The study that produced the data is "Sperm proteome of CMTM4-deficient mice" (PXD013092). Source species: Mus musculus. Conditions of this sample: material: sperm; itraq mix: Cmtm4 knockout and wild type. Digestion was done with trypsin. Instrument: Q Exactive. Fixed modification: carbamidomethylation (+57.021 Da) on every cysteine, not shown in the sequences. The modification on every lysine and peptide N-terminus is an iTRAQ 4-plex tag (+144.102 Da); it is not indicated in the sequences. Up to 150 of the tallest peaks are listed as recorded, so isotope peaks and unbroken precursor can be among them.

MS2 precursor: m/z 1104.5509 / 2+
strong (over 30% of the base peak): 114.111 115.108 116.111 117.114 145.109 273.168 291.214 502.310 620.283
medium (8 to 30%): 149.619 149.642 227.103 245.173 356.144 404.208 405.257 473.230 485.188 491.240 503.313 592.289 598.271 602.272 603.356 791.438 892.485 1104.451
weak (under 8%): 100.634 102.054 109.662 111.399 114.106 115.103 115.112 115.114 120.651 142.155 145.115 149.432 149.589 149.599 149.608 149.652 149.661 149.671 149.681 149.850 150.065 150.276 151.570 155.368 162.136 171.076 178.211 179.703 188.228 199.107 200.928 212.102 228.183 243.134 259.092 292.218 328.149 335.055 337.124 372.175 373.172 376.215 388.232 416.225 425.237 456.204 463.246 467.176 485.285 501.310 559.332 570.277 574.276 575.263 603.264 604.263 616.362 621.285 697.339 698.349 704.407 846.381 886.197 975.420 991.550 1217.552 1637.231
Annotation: immonium E 102.054, tag reporter 114.106, tag reporter 114.111, tag reporter 115.103, tag reporter 115.108, tag reporter 115.112, tag reporter 115.114, tag reporter 116.111, tag reporter 117.114, intact tag 145.109, int TP 199.107, int PN 212.102, int EP 227.103, int EL 243.134, a1 245.173, int EE 259.092, b1 273.168, y1 291.214, y1 isotope 292.218, int EPE 356.144, int EEL 372.175, a2 376.215, y2-NH3 388.232, b2 404.208, y2 405.257, a3 463.246, b3-H2O 473.230, int EPEE 485.188, y3-NH3 485.285, b3 491.240, y3 502.310, y3 isotope 503.313, a4 592.289, int PEEEL 598.271, b4-H2O 602.272, y4 603.356, b4 620.283, b4 isotope 621.285, int PEEELV 697.339, y5 704.407, y6 791.438, b6 846.381, y7 892.485, b7 975.420, y8 991.550, b9 1217.552
Interpretation: QMSEPEEELVTSTTPNK - secure
Modifications: only the fixed ones; Theoretical neutral mass: 2207.0871 Da; Error: +0.1 ppm; Share of listed intensity explained: 81%; Bonds covered: 14 of 16; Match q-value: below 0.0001; Source protein: Sperm equatorial segment protein 1 (Spesp1, Q9D5A0); Protein's organism: Mus musculus; Measured neutral mass: 2207.087 Da; Stretches of unproven order: P5-E6, E8-L9